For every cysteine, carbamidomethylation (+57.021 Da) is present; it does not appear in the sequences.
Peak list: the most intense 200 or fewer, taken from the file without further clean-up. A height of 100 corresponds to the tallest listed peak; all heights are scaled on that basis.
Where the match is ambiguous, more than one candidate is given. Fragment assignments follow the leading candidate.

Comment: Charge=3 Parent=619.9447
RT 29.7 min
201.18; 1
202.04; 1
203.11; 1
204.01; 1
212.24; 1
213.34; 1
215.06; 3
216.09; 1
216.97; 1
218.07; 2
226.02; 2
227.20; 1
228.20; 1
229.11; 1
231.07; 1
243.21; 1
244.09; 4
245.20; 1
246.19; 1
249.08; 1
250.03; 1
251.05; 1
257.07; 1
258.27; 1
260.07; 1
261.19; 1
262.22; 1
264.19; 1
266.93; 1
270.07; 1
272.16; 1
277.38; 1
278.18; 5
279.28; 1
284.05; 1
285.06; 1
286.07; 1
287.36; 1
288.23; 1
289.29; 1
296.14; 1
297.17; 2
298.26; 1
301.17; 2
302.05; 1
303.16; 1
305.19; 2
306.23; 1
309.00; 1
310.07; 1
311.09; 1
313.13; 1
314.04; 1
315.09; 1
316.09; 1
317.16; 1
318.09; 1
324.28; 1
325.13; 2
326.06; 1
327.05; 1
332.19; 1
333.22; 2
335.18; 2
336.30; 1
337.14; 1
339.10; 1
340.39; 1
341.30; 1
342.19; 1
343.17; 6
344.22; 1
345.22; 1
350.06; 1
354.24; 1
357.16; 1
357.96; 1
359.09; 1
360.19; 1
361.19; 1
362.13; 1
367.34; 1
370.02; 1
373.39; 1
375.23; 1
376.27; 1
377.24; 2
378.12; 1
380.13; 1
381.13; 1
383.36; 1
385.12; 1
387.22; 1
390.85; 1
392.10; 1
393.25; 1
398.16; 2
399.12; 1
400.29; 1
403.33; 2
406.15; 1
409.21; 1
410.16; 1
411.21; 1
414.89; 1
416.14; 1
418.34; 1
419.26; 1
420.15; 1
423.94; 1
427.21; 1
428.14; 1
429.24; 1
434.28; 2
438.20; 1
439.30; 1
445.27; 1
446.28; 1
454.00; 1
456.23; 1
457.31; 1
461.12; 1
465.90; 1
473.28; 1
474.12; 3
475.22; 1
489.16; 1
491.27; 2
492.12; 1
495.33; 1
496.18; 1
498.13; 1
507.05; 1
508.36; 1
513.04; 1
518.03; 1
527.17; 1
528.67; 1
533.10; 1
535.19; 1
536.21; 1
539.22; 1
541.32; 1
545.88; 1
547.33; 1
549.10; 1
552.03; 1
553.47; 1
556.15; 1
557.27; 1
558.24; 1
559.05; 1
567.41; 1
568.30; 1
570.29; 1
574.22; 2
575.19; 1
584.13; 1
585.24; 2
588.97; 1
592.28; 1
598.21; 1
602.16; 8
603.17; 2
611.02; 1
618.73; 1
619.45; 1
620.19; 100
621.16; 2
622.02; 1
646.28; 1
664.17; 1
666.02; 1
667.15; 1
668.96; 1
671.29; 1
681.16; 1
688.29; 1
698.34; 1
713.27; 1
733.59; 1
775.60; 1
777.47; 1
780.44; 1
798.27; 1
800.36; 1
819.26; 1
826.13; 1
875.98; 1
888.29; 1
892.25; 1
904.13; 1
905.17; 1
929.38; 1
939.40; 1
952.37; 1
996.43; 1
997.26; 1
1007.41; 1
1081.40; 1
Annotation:
y2 +CR	335.18
y4 +AE	535.19
y5 +E	664.17
y8 +DDL	1007.41
b2 +HF	285.06
b3 +I	398.16
b5^2+ +PN	305.19
b7 +GN	780.44
b7^2+	390.85
b10 +ADD	1081.40
a2	257.07
b3 iso1	399.12
y4 iso1	536.21
Candidate: HFIPNGNADDLEAECR (high, 90%)
PTMs: only the fixed ones
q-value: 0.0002
From protein: Glucosamine-6-phosphate deaminase 1 (nagB, O35000)
Neutral mass: 1856.812 Da
Residues whose order the peaks leave open: H1-F2, P4-N5, G6-N7, A13-E14, C15-R16

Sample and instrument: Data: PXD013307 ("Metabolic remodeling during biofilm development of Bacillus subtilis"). Species sampled: Bacillus subtilis subsp. subtilis NCIB 3610 = ATCC 6051 = DSM 10. Experimental condition: strain: NCIB 3610; material: pellicle biofilm cells; time: 32 h. The peptides result from digestion with trypsin. Fragmentation used: HCD. Fragment masses are of low resolution, good to about 0.5 m/z.